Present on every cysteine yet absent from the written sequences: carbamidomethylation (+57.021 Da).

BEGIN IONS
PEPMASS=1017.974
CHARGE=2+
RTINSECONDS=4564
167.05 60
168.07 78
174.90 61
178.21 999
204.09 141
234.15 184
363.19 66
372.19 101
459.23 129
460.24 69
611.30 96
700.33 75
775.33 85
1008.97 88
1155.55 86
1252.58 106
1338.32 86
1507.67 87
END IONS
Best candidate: [Gln->pyro-Glu]-QFISSTAYNREGSTFESK (90%)
Theoretical neutral mass: 2033.9330 Da | Backbone bonds with an ion: 5 of 17 | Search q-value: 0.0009 | Observed mass: 2033.933 Da | Order not fixed by the main ion series: Q1-I3, S5-S13, T14-F15, S17-K18
Matched peaks:
234.15: y2
363.19: y3
372.19: b3
459.23: b4
611.30: y5
700.33: b7-H2O
1008.97: p-H2O^2+
1507.67: b14-H2O

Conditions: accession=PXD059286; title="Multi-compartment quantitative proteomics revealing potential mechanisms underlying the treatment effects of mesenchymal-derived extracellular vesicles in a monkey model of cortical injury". Sample source (organism): Macaca mulatta. Recorded for this sample: material: depleted plasma; health: cortical injury of primary motor cortex; time: 14 days after injury (before second infusion). The peptides result from digestion with trypsin. Instrument: Orbitrap Fusion Lumos (fragmentation by HCD).